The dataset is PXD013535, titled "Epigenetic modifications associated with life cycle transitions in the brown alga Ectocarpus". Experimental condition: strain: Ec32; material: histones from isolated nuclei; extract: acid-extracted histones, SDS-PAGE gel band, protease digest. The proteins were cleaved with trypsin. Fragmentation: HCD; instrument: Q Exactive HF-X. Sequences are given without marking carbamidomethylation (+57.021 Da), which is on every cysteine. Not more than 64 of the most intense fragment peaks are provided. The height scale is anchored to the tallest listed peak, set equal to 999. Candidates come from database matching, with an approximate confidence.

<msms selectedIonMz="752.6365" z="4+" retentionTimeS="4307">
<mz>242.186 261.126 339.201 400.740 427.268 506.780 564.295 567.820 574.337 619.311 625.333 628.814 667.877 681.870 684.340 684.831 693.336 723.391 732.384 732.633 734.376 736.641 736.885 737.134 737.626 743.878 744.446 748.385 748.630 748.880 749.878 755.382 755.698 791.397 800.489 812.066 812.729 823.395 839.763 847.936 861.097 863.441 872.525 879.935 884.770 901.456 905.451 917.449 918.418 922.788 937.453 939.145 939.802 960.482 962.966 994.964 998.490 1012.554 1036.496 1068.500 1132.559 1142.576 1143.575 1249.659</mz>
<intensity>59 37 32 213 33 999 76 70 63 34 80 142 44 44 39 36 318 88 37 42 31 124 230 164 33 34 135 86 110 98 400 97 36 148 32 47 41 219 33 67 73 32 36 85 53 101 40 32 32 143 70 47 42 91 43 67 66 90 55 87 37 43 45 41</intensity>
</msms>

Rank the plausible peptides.
  KLNAFGLKFDDLM[+15.9949]IEEDPDVAEAVRR (prob. 99%)

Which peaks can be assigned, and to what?
y7++ at 400.740 | y9 at 1012.554 | y9++ at 506.780 | y10++ at 564.295 | y11++ at 628.814 | y12++ at 693.336 | y13++ at 749.878 | y14++ at 823.395 | y15++ at 879.935 | y16++ at 937.453 | y17++ at 994.964 | y18++ at 1068.500 | y21+++ at 812.066 | y22+++ at 861.097 | y23+++ at 884.770 | y24+++ at 922.788 | y25+++ at 960.482 | b2 at 242.186 | b4 at 427.268 | b5 at 574.337 | b7 at 744.446 | b10++ at 567.820 | b11 at 1249.659 | b11++ at 625.333 | b12++ at 681.870 | b17++ at 998.490 | y14-CH4SO++ at 791.397 | y15-CH4SO++ at 847.936 | y16-CH4SO++ at 905.451 | y17-CH4SO++ at 962.966 | y18-CH4SO++ at 1036.496 | b3-NH3 at 339.201 | precursor-CH4SO++++ at 736.641 | precursor-NH3++++ at 748.385 | int LM[+15.9949] at 261.126 | precursor-CH4SO++++ isotope at 736.885 | precursor-CH4SO++++ 2nd isotope at 737.134 | precursor-NH3++++ isotope at 748.630 | precursor-NH3++++ 2nd isotope at 748.880

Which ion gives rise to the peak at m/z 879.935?
The annotation at m/z 879.935 is y15++, which stands for the last 15 residues (LMIEEDPDVAEAVRR), charge 2+.